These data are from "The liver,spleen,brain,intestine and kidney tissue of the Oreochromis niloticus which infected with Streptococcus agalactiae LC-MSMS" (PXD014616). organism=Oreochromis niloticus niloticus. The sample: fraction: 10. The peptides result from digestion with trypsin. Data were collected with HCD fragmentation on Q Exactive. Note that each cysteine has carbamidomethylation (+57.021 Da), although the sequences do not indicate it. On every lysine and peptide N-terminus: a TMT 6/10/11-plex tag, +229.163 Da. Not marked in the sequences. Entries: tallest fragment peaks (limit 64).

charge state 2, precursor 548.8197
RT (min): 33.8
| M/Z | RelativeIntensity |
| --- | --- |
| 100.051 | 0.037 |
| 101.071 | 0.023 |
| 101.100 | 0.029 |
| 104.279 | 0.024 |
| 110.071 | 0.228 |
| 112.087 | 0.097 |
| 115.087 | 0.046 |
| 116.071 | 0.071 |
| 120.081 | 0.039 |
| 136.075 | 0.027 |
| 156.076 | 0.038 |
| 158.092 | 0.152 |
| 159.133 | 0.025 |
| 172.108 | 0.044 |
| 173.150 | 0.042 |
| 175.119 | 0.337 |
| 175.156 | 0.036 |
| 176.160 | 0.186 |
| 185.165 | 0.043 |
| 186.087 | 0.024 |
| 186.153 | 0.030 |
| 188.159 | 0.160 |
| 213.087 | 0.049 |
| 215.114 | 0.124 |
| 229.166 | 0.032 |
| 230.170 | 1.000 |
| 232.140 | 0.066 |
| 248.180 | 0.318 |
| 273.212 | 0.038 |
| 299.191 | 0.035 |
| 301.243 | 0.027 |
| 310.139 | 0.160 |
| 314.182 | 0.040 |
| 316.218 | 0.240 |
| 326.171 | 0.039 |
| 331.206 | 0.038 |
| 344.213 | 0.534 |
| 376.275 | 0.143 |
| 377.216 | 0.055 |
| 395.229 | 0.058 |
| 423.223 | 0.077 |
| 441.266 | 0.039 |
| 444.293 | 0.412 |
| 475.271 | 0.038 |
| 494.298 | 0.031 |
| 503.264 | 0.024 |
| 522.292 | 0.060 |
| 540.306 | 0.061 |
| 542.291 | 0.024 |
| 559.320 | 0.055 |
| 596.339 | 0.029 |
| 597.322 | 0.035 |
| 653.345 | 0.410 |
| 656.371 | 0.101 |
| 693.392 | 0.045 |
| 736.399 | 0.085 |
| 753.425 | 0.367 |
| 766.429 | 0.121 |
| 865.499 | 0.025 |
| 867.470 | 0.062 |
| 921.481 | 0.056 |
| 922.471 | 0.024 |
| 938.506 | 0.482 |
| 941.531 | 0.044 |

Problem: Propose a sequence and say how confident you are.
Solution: NPPDIVGR - 99%

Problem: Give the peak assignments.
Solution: {"230.170": "tag ion", "344.213": "b1", "444.293": "y4", "653.345": "b4", "753.425": "y7", "175.119": "y1", "316.218": "a1", "310.139": "int PPD", "158.092": "y1-NH3", "215.114": "y2-NH3", "766.429": "b5", "656.371": "y6", "112.087": "R-NH3 immonium", "736.399": "y7-NH3", "423.223": "int PPDI", "232.140": "y2", "540.306": "parent-NH3^2", "522.292": "int PPDIV", "559.320": "y5", "377.216": "y7^2", "213.087": "int PD", "314.182": "y3-NH3", "326.171": "int PDI", "441.266": "b2", "331.206": "y3", "865.499": "b6", "542.291": "y5-NH3"}